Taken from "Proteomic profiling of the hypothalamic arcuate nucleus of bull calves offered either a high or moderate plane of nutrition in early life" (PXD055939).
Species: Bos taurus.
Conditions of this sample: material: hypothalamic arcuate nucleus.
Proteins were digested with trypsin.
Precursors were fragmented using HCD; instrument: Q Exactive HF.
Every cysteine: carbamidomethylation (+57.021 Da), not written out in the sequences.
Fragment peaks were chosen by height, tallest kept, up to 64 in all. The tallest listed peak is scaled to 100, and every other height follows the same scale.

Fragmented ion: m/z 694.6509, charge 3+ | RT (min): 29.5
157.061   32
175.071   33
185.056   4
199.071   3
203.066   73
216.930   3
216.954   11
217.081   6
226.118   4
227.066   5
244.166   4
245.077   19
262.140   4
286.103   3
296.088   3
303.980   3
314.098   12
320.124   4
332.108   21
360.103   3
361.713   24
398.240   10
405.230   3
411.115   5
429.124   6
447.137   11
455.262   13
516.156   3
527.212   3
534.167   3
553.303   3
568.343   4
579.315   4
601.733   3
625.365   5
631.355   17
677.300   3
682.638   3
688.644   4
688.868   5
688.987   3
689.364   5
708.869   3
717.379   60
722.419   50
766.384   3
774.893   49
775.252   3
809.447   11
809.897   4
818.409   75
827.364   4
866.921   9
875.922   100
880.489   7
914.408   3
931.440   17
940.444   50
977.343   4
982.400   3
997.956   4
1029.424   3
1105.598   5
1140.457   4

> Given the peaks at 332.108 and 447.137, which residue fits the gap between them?
With a residue mass of 115.027, aspartate (D) matches the gap of 115.029.

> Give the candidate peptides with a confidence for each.
SDEDSDGDRPQASPGLGPGPK [very high, 99%]

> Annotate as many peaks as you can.
175.071 is a2, 185.056 is b2-H2O, 203.066 is b2, 217.081 is int. DE-CO, 226.118 is int. PQ, 227.066 is int. DE-H2O, 244.166 is y2, 245.077 is int. DE, 314.098 is b3-H2O, 332.108 is b3, 360.103 is int. DED, 361.713 is y8++, 398.240 is y4, 405.230 is y9++, 429.124 is b4-H2O, 447.137 is b4, 455.262 is y5, 516.156 is b5-H2O, 534.167 is b5, 553.303 is y12++, 568.343 is y6, 601.733 is b11++, 625.365 is y7, 631.355 is y13++, 688.644 is prec-H2O+++, 688.868 is y14++, 689.364 is y14++ iso1, 708.869 is y15-NH3++, 717.379 is y15++, 722.419 is y8, 766.384 is y16-NH3++, 774.893 is y16++, 809.447 is y9, 809.897 is y17-NH3++, 818.409 is y17++, 866.921 is y18-H2O++, 875.922 is y18++, 880.489 is y10, 931.440 is y19-H2O++, 940.444 is y19++, 977.343 is b9, 997.956 is y20++, 1105.598 is y12

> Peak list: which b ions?
b2, b3, b4, b5, b9 and b11.

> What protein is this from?
Chromogranin-A (CHGA, P05059), residues 142 to 162 (shared; other genes: 1).

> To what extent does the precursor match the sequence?
The computed m/z is 694.6505; the error is therefore +0.5 ppm.